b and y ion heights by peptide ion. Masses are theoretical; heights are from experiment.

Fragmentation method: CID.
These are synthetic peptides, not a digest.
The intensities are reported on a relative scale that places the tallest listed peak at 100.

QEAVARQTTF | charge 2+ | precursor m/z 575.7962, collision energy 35
1. 166.086/6 = y1
2. 258.108/14 = b2
3. 267.134/29 = y2
4. 328.180/1 = b6^2
5. 329.146/13 = b3
6. 368.182/6 = y3
7. 392.209/1 = b7^2
8. 428.214/13 = b4
9. 442.733/7 = b8^2
10. 447.246/8 = y8^2
11. 493.257/59 = b9^2
12. 496.240/8 = y4
13. 499.251/5 = b5
14. 511.767/1 = y9^2
15. 652.341/35 = y5
16. 655.352/7 = b6
17. 723.378/100 = y6
18. 783.411/8 = b7
19. 822.447/21 = y7
20. 884.458/18 = b8
21. 893.484/33 = y8
22. 985.506/3 = b9
23. 1022.527/1 = y9

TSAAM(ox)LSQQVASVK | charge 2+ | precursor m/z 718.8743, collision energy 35
1. 246.181/6 = y2
2. 260.124/3 = b3
3. 331.161/5 = b4
4. 333.213/36 = y3
5. 380.222/1 = y7^2
6. 404.250/35 = y4
7. 478.197/6 = b5
8. 480.280/1 = y9^2
9. 503.319/18 = y5
10. 553.797/12 = y10^2
11. 589.316/20 = y11^2
12. 591.281/18 = b6
13. 624.834/23 = y12^2
14. 631.377/22 = y6
15. 668.350/4 = y13^2
16. 678.313/9 = b7
17. 759.436/28 = y7
18. 806.371/6 = b8
19. 846.468/100 = y8
20. 934.430/10 = b9
21. 959.552/56 = y9
22. 1033.498/25 = b10
23. 1104.535/32 = b11
24. 1106.587/30 = y10
25. 1177.625/10 = y11
26. 1191.567/8 = b12
27. 1248.662/3 = y12
28. 1290.636/12 = b13
29. 1335.694/1 = y13

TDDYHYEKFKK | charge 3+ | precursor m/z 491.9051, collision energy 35
1. 147.113/2 = y1
2. 217.082/11 = b2
3. 275.208/2 = y2
4. 275.689/2 = y4^2
5. 332.109/4 = b3
6. 340.211/1 = y5^2
7. 398.151/1 = b6^2
8. 421.742/6 = y6^2
9. 422.276/6 = y3
10. 495.172/1 = b4
11. 550.371/2 = y4
12. 571.803/19 = y8^2
13. 629.317/100 = y9^2
14. 632.231/2 = b5
15. 664.301/26 = b10^2
16. 686.830/20 = y10^2
17. 795.294/1 = b6
18. 842.477/2 = y6
19. 924.337/1 = b7
20. 979.536/1 = y7
21. 1052.432/1 = b8
22. 1199.500/1 = b9

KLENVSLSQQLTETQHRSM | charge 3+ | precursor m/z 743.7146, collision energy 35
1. 237.090/1 = y2
2. 242.186/4 = b2
3. 243.140/1 = b4^2
4. 265.629/1 = y4^2
5. 336.190/2 = b6^2
6. 371.229/7 = b3
7. 380.182/5 = y6^2
8. 392.732/1 = b7^2
9. 393.191/16 = y3
10. 436.248/4 = b8^2
11. 444.703/4 = y7^2
12. 485.272/3 = b4
13. 495.227/9 = y8^2
14. 500.277/3 = b9^2
15. 530.250/37 = y4
16. 551.769/10 = y9^2
17. 564.306/8 = b10^2
18. 584.340/21 = b5
19. 615.798/7 = y10^2
20. 620.848/6 = b11^2
21. 658.309/18 = y5
22. 671.372/25 = b6
23. 679.828/3 = y11^2
24. 723.344/32 = y12^2
25. 759.357/33 = y6
26. 779.886/14 = y13^2
27. 784.456/19 = b7
28. 786.417/5 = b14^2
29. 823.402/84 = y14^2
30. 850.447/4 = b15^2
31. 871.488/12 = b8
32. 872.936/18 = y15^2
33. 888.399/31 = y7
34. 918.976/16 = b16^2
35. 929.957/52 = y16^2
36. 989.447/60 = y8
37. 994.479/91 = y17^2
38. 999.547/14 = b9
39. 1040.543/3 = b18^2
40. 1051.021/100 = y18^2
41. 1102.531/17 = y9
42. 1127.605/14 = b10
43. 1230.590/5 = y10
44. 1240.690/7 = b11
45. 1341.737/3 = b12
46. 1358.648/2 = y11
47. 1445.680/3 = y12
48. 1470.780/2 = b13
49. 1558.764/1 = y13
50. 1571.828/1 = b14
51. 1645.796/1 = y14
52. 1699.886/1 = b15
53. 1744.865/1 = y15

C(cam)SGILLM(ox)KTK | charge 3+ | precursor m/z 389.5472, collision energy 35
1. 147.113/12 = y1
2. 248.070/14 = b2
3. 248.160/14 = y2
4. 262.149/6 = y4^2
5. 305.091/6 = b3
6. 318.691/24 = y5^2
7. 375.233/44 = y6^2
8. 376.255/24 = y3
9. 418.175/11 = b4
10. 431.775/4 = y7^2
11. 460.241/100 = b8^2
12. 460.286/100 = y8^2
13. 503.802/33 = y9^2
14. 510.764/5 = b9^2
15. 523.291/22 = y4
16. 531.260/16 = b5
17. 636.375/11 = y5
18. 644.344/3 = b6
19. 749.459/2 = y6
20. 791.379/2 = b7
21. 919.474/1 = b8
22. 919.565/1 = y8

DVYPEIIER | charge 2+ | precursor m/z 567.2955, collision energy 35
1. 175.119/2 = y1
2. 215.103/15 = b2
3. 304.162/3 = y2
4. 330.190/1 = y5^2
5. 378.166/27 = b3
6. 378.716/18 = y6^2
7. 417.246/5 = y3
8. 460.248/88 = y7^2
9. 475.219/2 = b4
10. 509.782/3 = y8^2
11. 530.330/4 = y4
12. 604.261/1 = b5
13. 659.372/3 = y5
14. 717.345/3 = b6
15. 756.425/100 = y6
16. 830.429/3 = b7
17. 919.488/34 = y7
18. 959.472/4 = b8

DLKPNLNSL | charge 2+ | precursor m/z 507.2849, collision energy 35
1. 219.134/25 = y2
2. 229.118/25 = b2
3. 333.177/12 = y3
4. 341.200/1 = b6^2
5. 357.213/33 = b3
6. 393.229/1 = y7^2
7. 398.222/6 = b7^2
8. 441.738/91 = b8^2
9. 446.261/3 = y4
10. 449.771/3 = y8^2
11. 454.266/2 = b4
12. 560.304/1 = y5
13. 568.309/5 = b5
14. 657.357/100 = y6
15. 681.393/28 = b6
16. 785.452/58 = y7
17. 795.436/47 = b7
18. 882.468/34 = b8

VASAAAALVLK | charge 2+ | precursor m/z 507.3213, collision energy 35
1. 147.113/1 = y1
2. 260.197/10 = y2
3. 272.197/1 = y5^2
4. 359.265/12 = y3
5. 378.753/1 = y8^2
6. 422.269/18 = y9^2
7. 457.787/3 = y10^2
8. 471.256/9 = b6
9. 472.349/19 = y4
10. 542.293/8 = b7
11. 543.386/32 = y5
12. 614.424/68 = y6
13. 655.377/7 = b8
14. 685.461/59 = y7
15. 754.446/7 = b9
16. 756.498/15 = y8
17. 843.530/100 = y9
18. 867.530/8 = b10
19. 914.567/7 = y10

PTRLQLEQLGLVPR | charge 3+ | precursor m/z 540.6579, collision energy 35
1. 175.119/3 = y1
2. 199.108/1 = b2
3. 234.650/1 = b4^2
4. 271.176/1 = y5^2
5. 272.172/17 = y2
6. 298.679/3 = b5^2
7. 327.719/4 = y6^2
8. 355.209/10 = b3
9. 355.221/10 = b6^2
10. 371.240/23 = y3
11. 391.748/4 = y7^2
12. 419.743/20 = b7^2
13. 456.269/1 = y8^2
14. 468.293/3 = b4
15. 483.772/100 = b8^2
16. 484.324/100 = y4
17. 512.811/4 = y9^2
18. 541.346/1 = y5
19. 568.825/18 = b10^2
20. 576.840/1 = y10^2
21. 596.352/12 = b5
22. 625.367/8 = b11^2
23. 654.430/31 = y6
24. 674.901/5 = b12^2
25. 709.436/10 = b6
26. 711.433/4 = y12^2
27. 723.427/1 = b13^2
28. 761.957/4 = y13^2
29. 782.488/12 = y7
30. 838.478/17 = b7
31. 911.531/2 = y8
32. 966.537/9 = b8
33. 1024.615/1 = y9
34. 1079.621/1 = b9
35. 1136.642/1 = b10
36. 1249.726/1 = b11
37. 1348.795/1 = b12

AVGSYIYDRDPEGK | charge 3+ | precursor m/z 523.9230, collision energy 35
1. 167.092/1 = y3^2
2. 171.113/5 = b2
3. 204.134/1 = y2
4. 228.134/1 = b3
5. 273.132/1 = y5^2
6. 315.166/1 = b4
7. 333.177/1 = y3
8. 351.182/1 = y6^2
9. 408.696/1 = y7^2
10. 430.230/3 = y4
11. 478.230/1 = b5
12. 490.228/1 = y8^2
13. 513.256/1 = b9^2
14. 545.257/1 = y5
15. 546.770/2 = y9^2
16. 570.770/2 = b10^2
17. 591.314/1 = b6
18. 619.296/1 = b11^2
19. 628.301/4 = y10^2
20. 671.817/3 = y11^2
21. 683.817/1 = b12^2
22. 700.328/100 = y12^2
23. 712.328/1 = b13^2
24. 749.862/1 = y13^2
25. 754.377/1 = b7
26. 816.385/1 = y7
27. 869.404/1 = b8
28. 1025.505/1 = b9
29. 1092.532/1 = y9
30. 1140.532/1 = b10